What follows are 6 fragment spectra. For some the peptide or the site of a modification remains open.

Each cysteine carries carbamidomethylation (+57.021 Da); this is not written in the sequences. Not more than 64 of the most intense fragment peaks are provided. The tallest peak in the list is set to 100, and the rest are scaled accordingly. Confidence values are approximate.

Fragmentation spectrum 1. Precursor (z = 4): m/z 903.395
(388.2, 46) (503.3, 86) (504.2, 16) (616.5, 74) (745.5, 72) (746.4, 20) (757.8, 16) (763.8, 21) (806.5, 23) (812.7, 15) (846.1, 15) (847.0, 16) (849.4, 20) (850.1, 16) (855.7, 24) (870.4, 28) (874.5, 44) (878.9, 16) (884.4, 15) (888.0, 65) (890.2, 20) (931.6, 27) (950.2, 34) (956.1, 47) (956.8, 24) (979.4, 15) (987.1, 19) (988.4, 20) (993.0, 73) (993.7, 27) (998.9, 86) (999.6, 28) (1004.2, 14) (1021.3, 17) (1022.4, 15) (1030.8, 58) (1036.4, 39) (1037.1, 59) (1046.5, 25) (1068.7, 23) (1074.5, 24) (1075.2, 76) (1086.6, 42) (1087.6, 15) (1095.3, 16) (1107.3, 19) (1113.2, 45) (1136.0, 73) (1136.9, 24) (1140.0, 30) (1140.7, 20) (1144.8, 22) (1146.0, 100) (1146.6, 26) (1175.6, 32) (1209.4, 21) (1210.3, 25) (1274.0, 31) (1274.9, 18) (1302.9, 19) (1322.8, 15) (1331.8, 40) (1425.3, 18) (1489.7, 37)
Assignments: b31^3 (1146.0), y5 (503.3), b26^3 (998.9), b28^3 (1075.2), y6 (616.5), y7 (745.5), b18^2 or y27^3 (1030.8), b25^3 (956.1), y4 (388.2), b30^3 or b31-H3PO4^3 (1113.2), y8 (874.5), y11 (1175.6), y9 (931.6), y10 (1046.5), b22^3 (855.7), b20^2 (1144.8), b20^3 (763.8), y7+i (746.4), prec-H3PO4^4 (878.9), b19^2 (1095.3), b21^3 (812.7)
Top candidate: QSSM(ox)APEKIPEPS(ph)VHSEEEVFEDGEEIDGGVR as its M+1 isotope - unlikely; else QSSM(ox)APEKIPEPSVHS(ph)EEEVFEDGEEIDGGVR as its M+1 isotope - unlikely; else QSS(ph)M(ox)APEKIPEPSVHSEEEVFEDGEEIDGGVR as its M+1 isotope - unlikely; else QS(ph)SM(ox)APEKIPEPSVHSEEEVFEDGEEIDGGVR as its M+1 isotope - unlikely
Precursor neutral mass: 3609.551 Da (M+1 peak)

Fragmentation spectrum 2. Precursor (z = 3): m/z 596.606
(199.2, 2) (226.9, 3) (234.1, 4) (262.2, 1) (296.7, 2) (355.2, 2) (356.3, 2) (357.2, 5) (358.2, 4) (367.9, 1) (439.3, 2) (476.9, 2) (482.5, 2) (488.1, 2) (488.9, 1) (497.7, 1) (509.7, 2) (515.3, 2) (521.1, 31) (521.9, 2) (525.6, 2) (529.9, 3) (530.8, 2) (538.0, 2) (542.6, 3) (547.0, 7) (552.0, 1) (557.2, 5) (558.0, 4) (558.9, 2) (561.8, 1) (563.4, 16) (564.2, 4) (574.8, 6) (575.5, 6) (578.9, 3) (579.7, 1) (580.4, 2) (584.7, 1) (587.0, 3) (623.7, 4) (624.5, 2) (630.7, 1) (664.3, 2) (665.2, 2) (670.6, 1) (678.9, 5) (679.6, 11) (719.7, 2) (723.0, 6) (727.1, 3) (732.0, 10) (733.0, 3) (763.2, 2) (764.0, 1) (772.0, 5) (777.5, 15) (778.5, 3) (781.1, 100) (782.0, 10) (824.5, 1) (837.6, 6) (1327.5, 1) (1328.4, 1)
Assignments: y13^2 (781.1), y13^3 (521.1), b13^2 (777.5), y12-NH3^2 (679.6), y13-H3PO4^2 (732.0), y11-H3PO4^2 (574.8), y14^2 (837.6), y12-H2O^2 (678.9), y2 (234.1), y11^2 (623.7)
Top candidate: LLWQSS(ph)DVADSRDSK as its M+1 isotope - likely; else LLWQS(ph)SDVADSRDSK as its M+1 isotope - unlikely
Precursor neutral mass: 1786.796 Da (M+1 peak)

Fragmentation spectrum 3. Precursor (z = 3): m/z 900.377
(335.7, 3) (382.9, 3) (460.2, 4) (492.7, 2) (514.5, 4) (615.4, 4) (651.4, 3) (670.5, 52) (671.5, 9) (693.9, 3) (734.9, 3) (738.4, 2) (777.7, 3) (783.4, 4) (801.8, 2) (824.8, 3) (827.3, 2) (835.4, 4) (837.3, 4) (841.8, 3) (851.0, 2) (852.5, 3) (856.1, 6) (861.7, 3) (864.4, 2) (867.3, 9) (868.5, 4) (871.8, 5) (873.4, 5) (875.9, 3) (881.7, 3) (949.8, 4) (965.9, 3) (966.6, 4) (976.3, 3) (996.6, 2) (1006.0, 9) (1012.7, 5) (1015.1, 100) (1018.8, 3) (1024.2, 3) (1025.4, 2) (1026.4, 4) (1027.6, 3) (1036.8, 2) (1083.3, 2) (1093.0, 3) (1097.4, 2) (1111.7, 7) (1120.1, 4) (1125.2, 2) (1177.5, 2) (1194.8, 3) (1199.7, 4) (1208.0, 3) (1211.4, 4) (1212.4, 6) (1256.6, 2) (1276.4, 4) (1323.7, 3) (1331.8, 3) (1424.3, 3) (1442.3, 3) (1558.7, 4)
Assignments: b18^2 (1015.1), y6 (670.5), prec-H3PO4^3 (867.3), y6+i (671.5), b18-H2O^2 (1006.0), b11 (1212.4), y9 (1012.7), b20^2 (1120.1), b12-H3PO4^2 (615.4), b9 (1026.4), y21^2 (1208.0), b18-H3PO4^2 (965.9), b16-H3PO4^2 (852.5), b10 (1097.4)
Top candidate: VIAS(ph)DDDDDADDDDEDNIPISILK as its M+1 isotope - probable
Formula: C107H169N26O53P; Precursor neutral mass: 2698.109 Da (M+1 peak)

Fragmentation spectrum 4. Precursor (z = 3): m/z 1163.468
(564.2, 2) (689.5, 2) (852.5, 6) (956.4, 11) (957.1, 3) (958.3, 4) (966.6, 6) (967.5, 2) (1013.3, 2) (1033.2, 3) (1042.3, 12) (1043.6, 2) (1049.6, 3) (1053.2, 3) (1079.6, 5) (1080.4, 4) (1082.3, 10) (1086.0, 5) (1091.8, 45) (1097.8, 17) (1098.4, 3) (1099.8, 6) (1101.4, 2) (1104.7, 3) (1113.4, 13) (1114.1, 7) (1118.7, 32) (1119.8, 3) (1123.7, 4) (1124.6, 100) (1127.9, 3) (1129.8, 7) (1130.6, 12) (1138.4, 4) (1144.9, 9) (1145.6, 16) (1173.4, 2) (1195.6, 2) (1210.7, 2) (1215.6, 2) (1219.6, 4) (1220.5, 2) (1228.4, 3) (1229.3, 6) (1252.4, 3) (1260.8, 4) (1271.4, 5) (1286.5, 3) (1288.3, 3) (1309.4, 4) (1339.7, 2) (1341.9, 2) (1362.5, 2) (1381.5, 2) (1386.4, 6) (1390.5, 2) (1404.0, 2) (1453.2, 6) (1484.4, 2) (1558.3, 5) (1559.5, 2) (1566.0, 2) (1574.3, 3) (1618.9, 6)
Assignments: y20^2 (1042.3), y18^2 (956.4), y29^3 (1082.3), y21^2 (1099.8), y9 (966.6), y8 (852.5), b11-H2O (1386.4), y10 (1079.6), b10-H2O (1271.4), y7 (689.5), y11 (1210.7), y12 (1339.7), b5-H3PO4 (564.2), y9+i (967.5)
Top candidate: EIS(ph)HDS(ph)SDEEDGDGGKNTNEMLNYGLTIASK as its M+2 isotope - unlikely; else EIS(ph)HDSS(ph)DEEDGDGGKNTNEMLNYGLTIASK as its M+2 isotope - unlikely; else EISHDS(ph)S(ph)DEEDGDGGKNTNEMLNYGLTIASK as its M+2 isotope - unlikely; else EISHDS(ph)SDEEDGDGGKNT(ph)NEMLNYGLTIASK as its M+2 isotope - unlikely
Precursor neutral mass: 3487.382 Da (M+2 peak)

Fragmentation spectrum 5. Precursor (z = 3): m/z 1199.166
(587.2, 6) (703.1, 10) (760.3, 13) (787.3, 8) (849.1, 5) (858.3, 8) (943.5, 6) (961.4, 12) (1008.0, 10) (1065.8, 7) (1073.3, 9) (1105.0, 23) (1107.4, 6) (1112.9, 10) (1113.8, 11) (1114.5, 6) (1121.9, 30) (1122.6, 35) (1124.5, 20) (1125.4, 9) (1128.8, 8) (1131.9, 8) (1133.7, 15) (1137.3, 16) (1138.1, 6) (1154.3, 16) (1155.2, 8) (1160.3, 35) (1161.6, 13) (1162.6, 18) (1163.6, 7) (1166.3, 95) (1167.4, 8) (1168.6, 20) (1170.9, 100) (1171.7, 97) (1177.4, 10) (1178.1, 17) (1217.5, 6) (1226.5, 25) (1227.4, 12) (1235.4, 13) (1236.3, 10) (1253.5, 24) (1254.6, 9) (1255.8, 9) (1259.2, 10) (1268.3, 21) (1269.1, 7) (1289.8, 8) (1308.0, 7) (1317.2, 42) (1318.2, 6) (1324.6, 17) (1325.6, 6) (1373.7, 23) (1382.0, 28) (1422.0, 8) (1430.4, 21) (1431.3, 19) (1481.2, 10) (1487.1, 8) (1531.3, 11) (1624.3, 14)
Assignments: y21^2 or b21^2 (1170.9), prec-H3PO4^3 (1166.3), y23^2 (1317.2), y20^2 (1122.6), b11 (1253.5), y24^2 (1373.7), y25^2 (1430.4), y23-H3PO4^2 (1268.3), b10 (1124.5), y24-H3PO4^2 (1324.6), y30^3 (1137.3), y8-H3PO4 (760.3), b21-H2O^2 (1161.6), y22^2 (1235.4), b9 (961.4), y18^2 (1008.0), b20^2 (1112.9), b10+i (1125.4), b23-H3PO4^2 (1255.8), y26^2 (1487.1), y7 (787.3), y8 (858.3), y19^2 (1065.8), y23-H2O^2 (1308.0), b9-H2O (943.5), b10-NH3 (1107.4)
Top candidate: ALYGESINLYEPNDSTENVDDS(ph)TKAS(ph)TGETGR as its M+2 isotope - unlikely; else ALYGESINLYEPNDSTENVDDS(ph)TKASTGET(ph)GR as its M+2 isotope - unlikely; else ALYGESINLYEPNDS(ph)TENVDDSTKAS(ph)TGETGR as its M+2 isotope - unlikely; else ALYGESINLYEPNDSTENVDDST(ph)KAS(ph)TGETGR as its M+2 isotope - unlikely
Precursor neutral mass: 3594.476 Da (M+2 peak)

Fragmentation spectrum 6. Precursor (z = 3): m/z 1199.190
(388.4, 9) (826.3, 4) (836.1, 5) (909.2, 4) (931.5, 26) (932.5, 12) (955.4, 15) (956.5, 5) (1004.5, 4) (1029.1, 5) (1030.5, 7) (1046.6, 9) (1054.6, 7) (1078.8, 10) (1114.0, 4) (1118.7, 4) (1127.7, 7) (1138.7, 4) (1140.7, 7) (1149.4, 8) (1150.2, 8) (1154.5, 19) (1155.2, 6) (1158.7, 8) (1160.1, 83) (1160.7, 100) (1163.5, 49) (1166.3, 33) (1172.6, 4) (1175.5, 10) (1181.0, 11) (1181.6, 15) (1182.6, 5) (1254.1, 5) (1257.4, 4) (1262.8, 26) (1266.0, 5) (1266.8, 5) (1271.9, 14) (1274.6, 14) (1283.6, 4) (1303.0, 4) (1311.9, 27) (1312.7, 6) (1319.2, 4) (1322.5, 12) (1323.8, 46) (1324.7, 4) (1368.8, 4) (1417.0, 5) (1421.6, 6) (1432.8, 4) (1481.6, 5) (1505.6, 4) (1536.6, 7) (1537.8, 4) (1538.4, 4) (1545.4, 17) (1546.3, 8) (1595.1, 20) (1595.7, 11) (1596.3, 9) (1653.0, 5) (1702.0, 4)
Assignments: prec-H3PO4^3 (1166.3), y23^2 or b24-H3PO4^2 (1311.9), y23-H3PO4^2 (1262.8), y9 (931.5), y27^2 (1545.4), b11-NH3 (1181.6), y25^3 or b9-NH3 (955.4), b22^2 (1274.6), y9+i (932.5), y12 (1322.5), y11 (1175.5), y10 (1046.6), y4 (388.4), y11-NH3 (1158.7), y13 (1421.6), b11-NH3+i (1182.6), y22-H2O^2 (1254.1), y24-H3PO4^2 (1319.2), b17-H3PO4^2 (909.2)
Top candidate: QSSMAPEKIPEPSVHS(ph)EEEVFEDGEEIDGGVR as its M+2 isotope - possible; else QSSMAPEKIPEPS(ph)VHSEEEVFEDGEEIDGGVR as its M+2 isotope - unlikely; else Q(deam)SSMAPEKIPEPSVHS(ph)EEEVFEDGEEIDGGVR as its M+1 isotope - unlikely
Precursor neutral mass: 3594.548 Da (M+2 peak)

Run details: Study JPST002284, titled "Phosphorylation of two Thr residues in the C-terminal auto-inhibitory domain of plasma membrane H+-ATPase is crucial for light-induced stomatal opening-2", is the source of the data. The sample is from Arabidopsis thaliana. Protease for the digest: trypsin. What were the spectra measured on? LTQ Orbitrap. Expect fragment mass errors of up to 0.5 m/z.